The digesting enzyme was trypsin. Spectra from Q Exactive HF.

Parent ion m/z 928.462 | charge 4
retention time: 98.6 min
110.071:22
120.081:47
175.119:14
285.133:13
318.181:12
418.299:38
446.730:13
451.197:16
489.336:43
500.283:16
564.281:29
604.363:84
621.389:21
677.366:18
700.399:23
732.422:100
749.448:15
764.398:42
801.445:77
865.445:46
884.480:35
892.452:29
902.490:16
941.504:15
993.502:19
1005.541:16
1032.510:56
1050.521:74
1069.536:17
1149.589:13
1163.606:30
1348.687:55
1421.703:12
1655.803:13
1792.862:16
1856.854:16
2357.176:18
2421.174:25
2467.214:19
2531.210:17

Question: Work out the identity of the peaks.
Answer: 110.071 imm(H) | 120.081 imm(F) | 175.119 y1 | 285.133 FH internal | 318.181 GFL internal | 418.299 b1 | 451.197 y3 | 489.336 b2 | 500.283 y4-64 | 564.281 y4 | 604.363 b3 | 677.366 y5 | 700.399 y6-64 | 732.422 b4 | 764.398 y6 | 801.445 y7-64 | 865.445 y7 | 892.452 b5 | 993.502 b6 | 1005.541 y9-64 | 1032.510 b7-18 | 1050.521 b7 | 1069.536 y9 | 1149.589 y11-64 | 1163.606 b8 | 1348.687 b10 | 1421.703 y15-64 | 1655.803 y17-64 | 1792.862 y18-64 | 1856.854 y18 | 2531.210 y24-17

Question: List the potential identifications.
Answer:
- (tmtpro)-LADQC(cam)TGLQGFLVFHSFGGGTGSGFTSLLM(ox)ER: 99%

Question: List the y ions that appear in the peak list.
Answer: y1, y3, y4, y5, y6, y7, y9 and y18.

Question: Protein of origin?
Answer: Tubulin alpha-1A chain (Tuba1a, P68370), residues 125 to 156 (other genes whose proteins hold it: 4).